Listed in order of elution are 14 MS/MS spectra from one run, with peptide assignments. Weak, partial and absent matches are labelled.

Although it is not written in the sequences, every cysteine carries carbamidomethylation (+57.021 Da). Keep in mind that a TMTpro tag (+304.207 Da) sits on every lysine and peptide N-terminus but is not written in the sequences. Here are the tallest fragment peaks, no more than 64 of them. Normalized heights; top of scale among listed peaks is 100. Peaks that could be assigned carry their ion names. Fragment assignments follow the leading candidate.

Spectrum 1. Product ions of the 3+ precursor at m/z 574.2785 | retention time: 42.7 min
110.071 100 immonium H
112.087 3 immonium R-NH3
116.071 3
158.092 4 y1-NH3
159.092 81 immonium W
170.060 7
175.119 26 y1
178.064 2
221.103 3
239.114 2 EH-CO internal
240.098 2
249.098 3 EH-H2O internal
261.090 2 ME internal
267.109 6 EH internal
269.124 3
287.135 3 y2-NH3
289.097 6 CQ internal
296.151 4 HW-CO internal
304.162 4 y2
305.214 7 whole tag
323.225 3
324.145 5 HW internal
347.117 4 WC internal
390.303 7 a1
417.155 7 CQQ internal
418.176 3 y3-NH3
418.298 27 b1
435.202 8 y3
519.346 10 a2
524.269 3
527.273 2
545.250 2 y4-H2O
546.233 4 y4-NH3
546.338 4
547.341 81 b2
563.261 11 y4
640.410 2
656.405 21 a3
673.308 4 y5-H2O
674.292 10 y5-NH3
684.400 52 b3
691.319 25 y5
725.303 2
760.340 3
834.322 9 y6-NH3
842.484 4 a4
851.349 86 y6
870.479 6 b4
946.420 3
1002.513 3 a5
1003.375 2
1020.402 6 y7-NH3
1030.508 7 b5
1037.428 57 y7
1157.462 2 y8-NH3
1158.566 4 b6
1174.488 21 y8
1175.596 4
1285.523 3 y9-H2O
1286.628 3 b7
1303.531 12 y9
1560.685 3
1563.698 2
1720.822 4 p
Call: LEHWCQQMER
How sure: confident, 99%
Also possible: n/a
Modifications: only the fixed ones
Formula: C67[13C]7H114N20[15N]2O21S2
Precursor mass error: -0.5 ppm
Matched intensity: 93%

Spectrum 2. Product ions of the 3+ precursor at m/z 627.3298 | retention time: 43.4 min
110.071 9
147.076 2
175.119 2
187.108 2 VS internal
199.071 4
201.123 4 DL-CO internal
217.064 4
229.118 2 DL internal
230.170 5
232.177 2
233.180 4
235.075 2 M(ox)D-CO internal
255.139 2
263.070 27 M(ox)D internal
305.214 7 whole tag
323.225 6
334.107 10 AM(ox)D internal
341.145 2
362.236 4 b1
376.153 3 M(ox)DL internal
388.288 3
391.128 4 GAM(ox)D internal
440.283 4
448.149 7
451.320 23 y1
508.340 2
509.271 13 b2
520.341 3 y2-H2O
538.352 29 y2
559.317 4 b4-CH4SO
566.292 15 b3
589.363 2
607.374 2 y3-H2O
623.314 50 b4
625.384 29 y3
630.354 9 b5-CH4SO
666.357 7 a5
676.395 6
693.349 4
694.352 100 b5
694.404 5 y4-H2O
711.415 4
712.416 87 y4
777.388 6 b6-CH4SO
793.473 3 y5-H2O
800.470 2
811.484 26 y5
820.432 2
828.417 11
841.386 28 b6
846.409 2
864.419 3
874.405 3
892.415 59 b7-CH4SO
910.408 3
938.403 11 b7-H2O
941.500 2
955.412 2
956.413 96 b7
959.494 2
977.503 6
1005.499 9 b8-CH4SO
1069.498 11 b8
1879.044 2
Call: GM(ox)GGAM(ox)DLVSSSK
How sure: confident, 99%
Also possible: n/a
Modifications: oxidation on M2 and oxidation on M6
Formula: C65[13C]14H136N16[15N]4O27S2
Precursor mass error: -0.0 ppm
Matched intensity: 86%

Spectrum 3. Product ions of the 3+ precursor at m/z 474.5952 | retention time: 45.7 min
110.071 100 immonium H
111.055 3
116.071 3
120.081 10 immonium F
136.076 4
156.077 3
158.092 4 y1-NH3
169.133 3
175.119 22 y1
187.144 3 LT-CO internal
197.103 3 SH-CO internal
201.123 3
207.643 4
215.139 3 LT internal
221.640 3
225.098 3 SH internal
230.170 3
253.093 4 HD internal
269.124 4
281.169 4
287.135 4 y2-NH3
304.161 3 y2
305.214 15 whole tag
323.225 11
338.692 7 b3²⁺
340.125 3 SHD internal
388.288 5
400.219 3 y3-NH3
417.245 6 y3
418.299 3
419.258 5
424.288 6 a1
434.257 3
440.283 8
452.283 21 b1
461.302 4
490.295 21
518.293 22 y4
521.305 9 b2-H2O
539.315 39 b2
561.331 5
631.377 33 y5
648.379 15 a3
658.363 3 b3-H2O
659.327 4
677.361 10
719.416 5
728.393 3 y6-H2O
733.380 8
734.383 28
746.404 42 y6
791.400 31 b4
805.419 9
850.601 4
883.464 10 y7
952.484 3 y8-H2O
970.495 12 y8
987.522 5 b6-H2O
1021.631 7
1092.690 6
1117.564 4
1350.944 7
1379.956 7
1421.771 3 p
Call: FSHDLTLER
How sure: confident, 99%
Also possible: n/a
Modifications: only the fixed ones
Formula: C57[13C]7H101N15[15N]2O19
Precursor mass error: +0.2 ppm
Matched intensity: 69%

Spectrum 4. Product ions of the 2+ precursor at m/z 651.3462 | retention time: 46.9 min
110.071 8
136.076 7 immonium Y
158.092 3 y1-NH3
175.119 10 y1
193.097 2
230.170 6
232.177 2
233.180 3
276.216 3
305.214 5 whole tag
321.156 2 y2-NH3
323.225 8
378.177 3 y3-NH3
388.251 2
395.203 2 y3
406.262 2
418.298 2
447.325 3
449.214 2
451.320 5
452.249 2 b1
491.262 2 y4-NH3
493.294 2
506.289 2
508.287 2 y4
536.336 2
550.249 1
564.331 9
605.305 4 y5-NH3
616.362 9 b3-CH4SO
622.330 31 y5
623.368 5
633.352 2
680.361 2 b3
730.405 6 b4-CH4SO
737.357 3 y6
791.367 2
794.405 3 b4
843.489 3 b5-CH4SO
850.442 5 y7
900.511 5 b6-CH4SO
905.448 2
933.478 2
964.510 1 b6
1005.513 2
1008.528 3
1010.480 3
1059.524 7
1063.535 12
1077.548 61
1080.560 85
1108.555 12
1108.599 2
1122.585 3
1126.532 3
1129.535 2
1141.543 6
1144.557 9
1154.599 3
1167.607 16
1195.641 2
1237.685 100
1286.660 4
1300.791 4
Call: M(ox)LDNLGYR
How sure: confident, 99%
Also possible: n/a
Modifications: oxidation on M1
Formula: C50[13C]7H93N13[15N]2O17S
Precursor mass error: +0.6 ppm
Matched intensity: 21%

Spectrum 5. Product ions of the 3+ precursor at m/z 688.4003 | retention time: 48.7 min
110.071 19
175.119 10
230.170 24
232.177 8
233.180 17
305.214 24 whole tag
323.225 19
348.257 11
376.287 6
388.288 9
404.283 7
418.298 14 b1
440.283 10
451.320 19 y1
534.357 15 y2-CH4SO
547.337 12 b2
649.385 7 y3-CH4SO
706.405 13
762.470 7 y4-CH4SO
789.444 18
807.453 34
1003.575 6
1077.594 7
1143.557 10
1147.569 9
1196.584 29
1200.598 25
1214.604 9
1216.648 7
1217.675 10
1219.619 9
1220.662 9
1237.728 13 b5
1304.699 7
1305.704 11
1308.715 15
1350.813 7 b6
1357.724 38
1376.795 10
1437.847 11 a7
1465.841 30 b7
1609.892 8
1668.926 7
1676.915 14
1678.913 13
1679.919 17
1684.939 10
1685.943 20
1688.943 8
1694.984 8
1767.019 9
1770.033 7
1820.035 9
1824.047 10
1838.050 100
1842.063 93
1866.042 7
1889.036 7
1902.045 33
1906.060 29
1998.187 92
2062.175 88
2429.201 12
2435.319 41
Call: IEKEELDM(ox)K
How sure: fairly confident, 90%
Also possible: n/a
Modifications: oxidation on M8
Formula: C72[13C]21H158N14[15N]6O28S
Precursor mass error: -0.5 ppm
Matched intensity: 13%

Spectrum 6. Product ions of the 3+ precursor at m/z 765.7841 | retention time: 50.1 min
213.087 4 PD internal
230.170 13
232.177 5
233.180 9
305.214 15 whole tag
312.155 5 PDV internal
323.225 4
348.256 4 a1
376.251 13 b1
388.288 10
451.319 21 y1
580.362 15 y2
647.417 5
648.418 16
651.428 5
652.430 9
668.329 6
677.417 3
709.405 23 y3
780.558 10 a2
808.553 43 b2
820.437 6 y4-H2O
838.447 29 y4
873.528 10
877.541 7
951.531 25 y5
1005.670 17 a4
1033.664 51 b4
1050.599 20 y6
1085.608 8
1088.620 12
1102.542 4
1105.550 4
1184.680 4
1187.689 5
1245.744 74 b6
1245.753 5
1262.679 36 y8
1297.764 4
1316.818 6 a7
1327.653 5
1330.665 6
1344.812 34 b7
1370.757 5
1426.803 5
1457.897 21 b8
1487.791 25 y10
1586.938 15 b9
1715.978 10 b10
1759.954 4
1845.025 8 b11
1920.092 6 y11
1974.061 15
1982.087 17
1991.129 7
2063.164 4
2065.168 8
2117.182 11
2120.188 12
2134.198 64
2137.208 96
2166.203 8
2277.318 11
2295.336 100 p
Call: AKPQPDVLEEEK
How sure: confident, 99%
Also possible: n/a
Modifications: only the fixed ones
Formula: C84[13C]21H174N18[15N]6O31
Precursor mass error: +0.1 ppm
Matched intensity: 60%

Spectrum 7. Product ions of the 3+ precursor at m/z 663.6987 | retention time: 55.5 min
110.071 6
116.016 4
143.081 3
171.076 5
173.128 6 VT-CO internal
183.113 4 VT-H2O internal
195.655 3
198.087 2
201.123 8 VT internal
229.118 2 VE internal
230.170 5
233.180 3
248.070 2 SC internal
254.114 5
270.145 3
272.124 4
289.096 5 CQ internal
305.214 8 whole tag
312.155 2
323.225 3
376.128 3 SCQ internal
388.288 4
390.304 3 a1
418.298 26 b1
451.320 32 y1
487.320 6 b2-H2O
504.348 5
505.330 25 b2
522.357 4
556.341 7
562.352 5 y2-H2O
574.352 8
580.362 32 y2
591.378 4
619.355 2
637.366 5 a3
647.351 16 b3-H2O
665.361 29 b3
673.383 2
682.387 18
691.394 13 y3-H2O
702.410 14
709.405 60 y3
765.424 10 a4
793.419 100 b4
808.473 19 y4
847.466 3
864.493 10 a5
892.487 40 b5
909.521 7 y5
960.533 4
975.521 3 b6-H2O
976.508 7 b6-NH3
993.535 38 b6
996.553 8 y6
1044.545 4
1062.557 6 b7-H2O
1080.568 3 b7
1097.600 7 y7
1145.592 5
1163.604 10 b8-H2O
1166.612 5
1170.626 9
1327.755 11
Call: ISCQVTSTVEEK
How sure: confident, 99%
Also possible: n/a
Modifications: only the fixed ones
Formula: C72[13C]14H147N17[15N]4O29S
Precursor mass error: -0.1 ppm
Matched intensity: 78%

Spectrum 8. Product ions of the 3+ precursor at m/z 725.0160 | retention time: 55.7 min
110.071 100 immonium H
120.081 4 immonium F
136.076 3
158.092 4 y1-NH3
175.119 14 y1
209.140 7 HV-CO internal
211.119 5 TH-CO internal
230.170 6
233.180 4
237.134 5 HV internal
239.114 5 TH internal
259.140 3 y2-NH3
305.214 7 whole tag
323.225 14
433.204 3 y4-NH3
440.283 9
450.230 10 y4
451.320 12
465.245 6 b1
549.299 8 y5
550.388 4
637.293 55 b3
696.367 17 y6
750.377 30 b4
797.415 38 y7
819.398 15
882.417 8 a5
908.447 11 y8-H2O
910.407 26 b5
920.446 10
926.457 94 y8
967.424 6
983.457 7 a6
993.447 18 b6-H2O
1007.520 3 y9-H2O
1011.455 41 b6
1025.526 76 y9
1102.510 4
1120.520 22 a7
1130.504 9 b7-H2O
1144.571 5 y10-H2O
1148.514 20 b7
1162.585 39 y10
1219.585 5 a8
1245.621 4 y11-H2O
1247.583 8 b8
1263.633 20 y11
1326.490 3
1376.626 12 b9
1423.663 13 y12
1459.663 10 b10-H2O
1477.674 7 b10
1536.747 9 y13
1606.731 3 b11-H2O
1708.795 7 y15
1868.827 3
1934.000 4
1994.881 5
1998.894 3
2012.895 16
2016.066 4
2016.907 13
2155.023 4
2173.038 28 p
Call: CGDLCTHVETFVSSTR
How sure: confident, 99%
Also possible: n/a
Modifications: only the fixed ones
Formula: C84[13C]7H146N24[15N]2O31S2
Precursor mass error: -0.1 ppm
Matched intensity: 85%

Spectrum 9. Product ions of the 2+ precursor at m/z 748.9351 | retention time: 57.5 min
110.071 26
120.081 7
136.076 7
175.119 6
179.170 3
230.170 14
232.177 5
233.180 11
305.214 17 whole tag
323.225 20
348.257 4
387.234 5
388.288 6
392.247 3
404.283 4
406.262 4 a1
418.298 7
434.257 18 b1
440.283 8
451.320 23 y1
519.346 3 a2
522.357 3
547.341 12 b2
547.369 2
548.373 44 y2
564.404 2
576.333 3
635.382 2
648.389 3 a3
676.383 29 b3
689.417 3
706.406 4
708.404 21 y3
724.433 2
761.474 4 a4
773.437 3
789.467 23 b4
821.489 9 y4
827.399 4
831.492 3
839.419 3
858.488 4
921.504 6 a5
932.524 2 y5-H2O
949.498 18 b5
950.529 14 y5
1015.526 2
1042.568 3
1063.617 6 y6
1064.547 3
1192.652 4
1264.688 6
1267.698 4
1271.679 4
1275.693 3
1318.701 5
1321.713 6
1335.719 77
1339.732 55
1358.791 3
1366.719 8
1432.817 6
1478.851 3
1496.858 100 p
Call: EIEICPK
How sure: confident, 99%
Also possible: n/a
Modifications: only the fixed ones
Formula: C54[13C]14H115N11[15N]4O19S
Precursor mass error: -0.6 ppm
Matched intensity: 49%

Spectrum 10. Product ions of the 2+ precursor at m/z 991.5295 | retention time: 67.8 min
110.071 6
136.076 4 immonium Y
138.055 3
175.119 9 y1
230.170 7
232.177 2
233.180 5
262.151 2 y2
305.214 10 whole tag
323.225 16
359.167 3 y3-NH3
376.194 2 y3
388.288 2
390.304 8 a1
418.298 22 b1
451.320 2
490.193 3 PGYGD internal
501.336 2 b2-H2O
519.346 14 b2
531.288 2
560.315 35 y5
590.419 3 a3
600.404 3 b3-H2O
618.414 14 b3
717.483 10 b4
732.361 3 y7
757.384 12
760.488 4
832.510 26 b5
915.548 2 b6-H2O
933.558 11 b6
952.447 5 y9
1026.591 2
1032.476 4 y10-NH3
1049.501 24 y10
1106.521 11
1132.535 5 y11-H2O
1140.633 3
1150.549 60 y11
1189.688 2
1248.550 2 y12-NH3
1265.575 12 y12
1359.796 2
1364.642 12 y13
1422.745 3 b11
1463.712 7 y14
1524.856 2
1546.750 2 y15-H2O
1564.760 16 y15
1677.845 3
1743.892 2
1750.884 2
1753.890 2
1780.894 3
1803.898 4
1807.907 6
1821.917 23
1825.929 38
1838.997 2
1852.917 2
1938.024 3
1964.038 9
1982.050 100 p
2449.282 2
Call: LTVVDTPGYGDAINSR
How sure: confident, 99%
Also possible: n/a
Modifications: only the fixed ones
Formula: C80[13C]7H141N21[15N]2O29
Precursor mass error: +0.2 ppm
Matched intensity: 70%

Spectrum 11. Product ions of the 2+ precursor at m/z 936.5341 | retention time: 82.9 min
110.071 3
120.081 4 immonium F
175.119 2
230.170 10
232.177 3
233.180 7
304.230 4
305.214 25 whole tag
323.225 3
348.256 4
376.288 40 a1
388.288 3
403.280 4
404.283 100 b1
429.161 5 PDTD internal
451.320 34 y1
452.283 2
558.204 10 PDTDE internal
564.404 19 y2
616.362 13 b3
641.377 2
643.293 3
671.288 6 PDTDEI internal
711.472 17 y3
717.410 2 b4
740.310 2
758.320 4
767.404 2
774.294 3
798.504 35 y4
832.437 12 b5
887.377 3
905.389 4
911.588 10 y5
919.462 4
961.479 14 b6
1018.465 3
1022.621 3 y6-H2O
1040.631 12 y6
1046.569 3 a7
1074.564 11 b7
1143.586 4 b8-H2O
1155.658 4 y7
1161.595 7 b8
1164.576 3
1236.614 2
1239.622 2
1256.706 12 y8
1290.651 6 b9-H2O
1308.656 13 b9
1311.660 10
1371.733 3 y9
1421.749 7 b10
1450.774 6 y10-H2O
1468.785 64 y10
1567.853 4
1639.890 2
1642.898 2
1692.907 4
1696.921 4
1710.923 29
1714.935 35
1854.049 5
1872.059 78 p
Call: VPDTDEISFLK
How sure: confident, 99%
Also possible: n/a
Modifications: only the fixed ones
Formula: C73[13C]14H140N14[15N]4O26
Precursor mass error: -0.0 ppm
Matched intensity: 76%

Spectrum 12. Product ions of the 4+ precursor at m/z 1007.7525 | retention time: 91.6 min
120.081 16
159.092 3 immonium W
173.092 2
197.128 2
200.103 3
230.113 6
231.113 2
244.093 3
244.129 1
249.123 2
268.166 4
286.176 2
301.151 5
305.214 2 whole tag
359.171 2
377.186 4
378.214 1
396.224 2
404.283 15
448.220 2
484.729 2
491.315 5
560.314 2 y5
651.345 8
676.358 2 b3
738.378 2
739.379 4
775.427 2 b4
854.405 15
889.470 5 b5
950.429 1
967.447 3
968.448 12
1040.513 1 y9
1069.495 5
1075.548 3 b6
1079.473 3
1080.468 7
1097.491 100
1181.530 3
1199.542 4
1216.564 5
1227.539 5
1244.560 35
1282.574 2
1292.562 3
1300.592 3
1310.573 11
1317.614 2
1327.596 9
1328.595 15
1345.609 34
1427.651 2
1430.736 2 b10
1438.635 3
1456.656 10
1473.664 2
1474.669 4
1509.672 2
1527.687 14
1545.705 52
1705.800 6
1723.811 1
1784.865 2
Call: QQDVNWLGQGLIQSAAANTCTQGLEHDLDSINAR
How sure: tentative, 60%
Also possible: n/a

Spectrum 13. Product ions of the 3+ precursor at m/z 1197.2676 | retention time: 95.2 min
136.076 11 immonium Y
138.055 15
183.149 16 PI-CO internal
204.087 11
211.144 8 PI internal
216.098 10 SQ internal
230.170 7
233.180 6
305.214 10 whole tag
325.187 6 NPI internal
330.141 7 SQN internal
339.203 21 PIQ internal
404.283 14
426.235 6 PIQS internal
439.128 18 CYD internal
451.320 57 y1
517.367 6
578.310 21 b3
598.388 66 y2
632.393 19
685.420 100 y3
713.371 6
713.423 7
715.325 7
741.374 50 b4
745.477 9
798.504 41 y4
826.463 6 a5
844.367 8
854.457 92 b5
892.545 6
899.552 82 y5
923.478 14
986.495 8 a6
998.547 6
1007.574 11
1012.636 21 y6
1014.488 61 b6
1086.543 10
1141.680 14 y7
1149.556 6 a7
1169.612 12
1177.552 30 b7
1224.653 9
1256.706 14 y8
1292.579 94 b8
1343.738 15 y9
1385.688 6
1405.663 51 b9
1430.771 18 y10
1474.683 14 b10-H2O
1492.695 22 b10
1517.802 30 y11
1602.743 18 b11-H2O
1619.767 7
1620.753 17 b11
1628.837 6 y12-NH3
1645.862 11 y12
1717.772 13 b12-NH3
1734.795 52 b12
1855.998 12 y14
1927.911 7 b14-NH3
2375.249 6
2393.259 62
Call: GSEYLCYDLSQNPIQSSSDEITLSFK
How sure: confident, 99%
Also possible: n/a
Modifications: only the fixed ones
Formula: C145[13C]14H247N33[15N]4O54S
Precursor mass error: +0.5 ppm
Matched intensity: 81%

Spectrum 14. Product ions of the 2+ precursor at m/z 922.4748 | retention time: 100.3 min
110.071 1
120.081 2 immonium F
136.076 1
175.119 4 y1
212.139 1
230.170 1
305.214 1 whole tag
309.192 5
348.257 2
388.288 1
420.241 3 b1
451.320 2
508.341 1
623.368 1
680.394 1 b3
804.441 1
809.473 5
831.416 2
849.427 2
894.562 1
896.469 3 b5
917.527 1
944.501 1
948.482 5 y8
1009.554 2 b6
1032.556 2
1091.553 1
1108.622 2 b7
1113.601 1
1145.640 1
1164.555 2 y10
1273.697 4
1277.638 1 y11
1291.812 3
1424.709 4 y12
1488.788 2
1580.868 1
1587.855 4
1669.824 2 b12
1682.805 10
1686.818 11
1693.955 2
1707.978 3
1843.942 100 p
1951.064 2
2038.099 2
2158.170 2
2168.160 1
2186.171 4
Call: DFLTDLVMSEVDR
How sure: fairly confident, 90%
Also possible: n/a
Modifications: only the fixed ones
Formula: C74[13C]7H131N17[15N]2O27S
Precursor mass error: -0.4 ppm
Matched intensity: 61%

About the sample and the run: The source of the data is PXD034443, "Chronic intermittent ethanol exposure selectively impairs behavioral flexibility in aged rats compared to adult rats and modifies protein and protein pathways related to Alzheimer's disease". The sample was sourced from Rattus norvegicus. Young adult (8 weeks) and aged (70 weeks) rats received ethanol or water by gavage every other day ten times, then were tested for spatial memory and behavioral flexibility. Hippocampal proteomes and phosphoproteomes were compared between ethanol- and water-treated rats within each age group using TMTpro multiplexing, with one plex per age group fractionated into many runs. Sample conditions: material: hippocampus; time: aged (70 weeks old at start); tmt mix: ethanol gavage and water gavage rats; fraction: 24. Protease used: trypsin. What were the spectra measured on? Q Exactive HF.